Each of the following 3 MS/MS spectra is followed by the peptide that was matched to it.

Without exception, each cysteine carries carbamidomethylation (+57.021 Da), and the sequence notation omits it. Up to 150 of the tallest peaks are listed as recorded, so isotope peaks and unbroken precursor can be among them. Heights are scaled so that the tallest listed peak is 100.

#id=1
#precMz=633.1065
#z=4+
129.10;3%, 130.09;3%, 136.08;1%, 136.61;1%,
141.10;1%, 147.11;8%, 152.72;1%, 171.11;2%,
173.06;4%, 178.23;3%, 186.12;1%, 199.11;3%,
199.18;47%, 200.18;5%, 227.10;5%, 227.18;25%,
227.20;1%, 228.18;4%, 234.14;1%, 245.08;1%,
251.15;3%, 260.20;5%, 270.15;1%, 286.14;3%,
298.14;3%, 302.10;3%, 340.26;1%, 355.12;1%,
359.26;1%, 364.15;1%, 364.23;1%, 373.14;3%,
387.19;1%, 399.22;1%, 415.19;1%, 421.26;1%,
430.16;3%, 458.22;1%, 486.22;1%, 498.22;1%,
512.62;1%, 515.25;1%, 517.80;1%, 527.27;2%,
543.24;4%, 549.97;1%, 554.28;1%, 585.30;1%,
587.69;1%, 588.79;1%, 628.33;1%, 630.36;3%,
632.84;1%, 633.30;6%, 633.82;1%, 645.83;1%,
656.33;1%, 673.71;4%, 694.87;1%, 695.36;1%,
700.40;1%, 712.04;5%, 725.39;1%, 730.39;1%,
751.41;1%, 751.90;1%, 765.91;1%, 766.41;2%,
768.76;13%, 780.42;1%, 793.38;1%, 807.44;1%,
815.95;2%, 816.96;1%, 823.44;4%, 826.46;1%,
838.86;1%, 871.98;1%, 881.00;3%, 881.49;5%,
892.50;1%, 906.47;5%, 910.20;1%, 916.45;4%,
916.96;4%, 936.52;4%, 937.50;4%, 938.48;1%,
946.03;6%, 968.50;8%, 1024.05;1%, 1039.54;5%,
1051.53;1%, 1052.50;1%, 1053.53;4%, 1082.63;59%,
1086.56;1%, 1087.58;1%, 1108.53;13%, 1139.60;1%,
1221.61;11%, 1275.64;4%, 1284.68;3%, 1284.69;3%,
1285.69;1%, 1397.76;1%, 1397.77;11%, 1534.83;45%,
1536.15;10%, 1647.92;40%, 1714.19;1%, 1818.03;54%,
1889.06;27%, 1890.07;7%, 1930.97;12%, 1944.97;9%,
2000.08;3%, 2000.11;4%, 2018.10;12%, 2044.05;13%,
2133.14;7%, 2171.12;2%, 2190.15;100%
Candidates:
1. LLIGDEAGILHLSDIRNPNEVLK [99%]
Fragment annotation:
129.10	y1-H2O+
130.09	y1-NH3+
147.11	y1+
171.11	IG internal
173.06	GD internal
199.18	a2+
200.18	a2+ isotope
227.18	b2+
228.18	b2+ isotope
245.08	DE internal
251.15	LH internal
260.20	y2+
286.14	IGD internal
302.10	GDE internal
340.26	b3+
359.26	y3+
364.23	ILH internal
373.14	GDEA internal
549.97	y14+++
630.36	y17+++
815.95	y14-NH3++
881.00	y15++
881.49	y15++ isotope
936.52	y17-NH3++
1082.63	y9+
1086.56	y20-H2O++
1284.69	y11+
1285.69	y11+ isotope
1397.77	y12+
1534.83	y13+
1647.92	y14+
1818.03	y16+
1889.06	y17+
1890.07	y17+ isotope
2000.08	y18-H2O+
2018.10	y18+
2133.14	y19+
2190.15	y20+

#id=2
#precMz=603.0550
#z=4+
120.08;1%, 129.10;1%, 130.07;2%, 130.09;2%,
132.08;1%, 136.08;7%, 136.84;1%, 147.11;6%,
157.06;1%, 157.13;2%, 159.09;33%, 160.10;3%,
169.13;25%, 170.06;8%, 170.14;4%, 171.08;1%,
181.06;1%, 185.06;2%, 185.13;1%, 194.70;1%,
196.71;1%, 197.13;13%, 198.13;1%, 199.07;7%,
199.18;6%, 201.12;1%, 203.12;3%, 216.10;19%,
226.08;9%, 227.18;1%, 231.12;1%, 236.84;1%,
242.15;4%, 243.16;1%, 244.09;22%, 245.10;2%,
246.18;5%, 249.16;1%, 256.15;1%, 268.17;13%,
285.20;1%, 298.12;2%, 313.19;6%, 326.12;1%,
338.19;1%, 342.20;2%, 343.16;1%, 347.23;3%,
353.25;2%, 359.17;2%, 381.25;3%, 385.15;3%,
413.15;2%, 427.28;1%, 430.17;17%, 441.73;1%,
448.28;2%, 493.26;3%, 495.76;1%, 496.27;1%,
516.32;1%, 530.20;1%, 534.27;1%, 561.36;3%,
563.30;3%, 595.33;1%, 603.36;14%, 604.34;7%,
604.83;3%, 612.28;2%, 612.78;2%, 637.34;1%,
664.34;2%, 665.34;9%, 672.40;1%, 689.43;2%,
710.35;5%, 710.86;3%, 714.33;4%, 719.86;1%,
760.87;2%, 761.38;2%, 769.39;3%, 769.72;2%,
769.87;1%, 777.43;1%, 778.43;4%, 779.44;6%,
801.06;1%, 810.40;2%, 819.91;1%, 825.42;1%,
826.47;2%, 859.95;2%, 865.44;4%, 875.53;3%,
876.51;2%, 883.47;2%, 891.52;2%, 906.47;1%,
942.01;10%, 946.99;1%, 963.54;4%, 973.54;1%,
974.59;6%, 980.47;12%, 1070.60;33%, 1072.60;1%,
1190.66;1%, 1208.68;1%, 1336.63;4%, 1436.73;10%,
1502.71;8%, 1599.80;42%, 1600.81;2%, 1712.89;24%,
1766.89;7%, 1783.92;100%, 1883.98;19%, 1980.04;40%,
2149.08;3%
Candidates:
1. NEWPVAIYNDHPFHQLTTVK [99%]
Fragment annotation:
120.08	imm(F)
129.10	y1-H2O+
130.09	y1-NH3+
136.08	imm(Y)
147.11	y1+
157.13	AI-CO internal
159.09	imm(W)
160.10	imm(W) isotope
169.13	PV-CO internal
170.14	PV-CO internal isotope
185.13	AI internal
197.13	PV internal
198.13	PV internal isotope
201.12	TV internal
216.10	a2+
226.08	b2-H2O+
242.15	QL internal
243.16	QL internal isotope
244.09	b2+
245.10	b2+ isotope
246.18	y2+
268.17	PVA internal
347.23	y3+
381.25	PVAI internal
413.15	b3-NH3+
430.17	b3+
448.28	y4+
530.20	YNDH internal
561.36	y5+
595.33	y10-H2O++
672.40	y6-NH3+
689.43	y6+
710.35	y12-NH3++
710.86	y12-NH3++ isotope
826.47	y7+
942.01	y16++
973.54	y8+
1070.60	y9+
1436.73	y12+
1599.80	y13+
1600.81	y13+ isotope
1712.89	y14+
1766.89	y15-NH3+
1783.92	y15+
1980.04	y17+
2149.08	y18-NH3+

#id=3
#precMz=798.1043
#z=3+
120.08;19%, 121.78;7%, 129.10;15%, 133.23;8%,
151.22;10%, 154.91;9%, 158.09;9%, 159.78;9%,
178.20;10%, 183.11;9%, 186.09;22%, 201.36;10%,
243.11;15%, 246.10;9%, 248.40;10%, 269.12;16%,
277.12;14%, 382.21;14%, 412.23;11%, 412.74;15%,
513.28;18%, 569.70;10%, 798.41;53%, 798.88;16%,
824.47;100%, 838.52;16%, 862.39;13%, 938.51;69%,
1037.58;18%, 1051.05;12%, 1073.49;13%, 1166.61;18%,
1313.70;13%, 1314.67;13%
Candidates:
1. NATIKPVINQFEVNPTLTQHK [90%]
Fragment annotation:
120.08	imm(F)
129.10	y1-H2O+
158.09	a2+
186.09	b2+
243.11	NQ internal
269.12	b3-H2O+
277.12	FE internal
382.21	b4-H2O+
412.23	y3+
412.74	y7++
513.28	y4+
824.47	y7+
938.51	y8+
1037.58	y9+
1166.61	y10+
1313.70	y11+

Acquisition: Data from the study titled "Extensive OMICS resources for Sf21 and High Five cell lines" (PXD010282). Species listed for the study: Spodoptera frugiperda and Trichoplusia ni. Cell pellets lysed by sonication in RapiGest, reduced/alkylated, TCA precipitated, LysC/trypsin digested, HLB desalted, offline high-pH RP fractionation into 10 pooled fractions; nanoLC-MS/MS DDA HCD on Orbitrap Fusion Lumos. For digestion, trypsin was used. Fragments with a clear isotope pattern were recalculated as singly charged ions.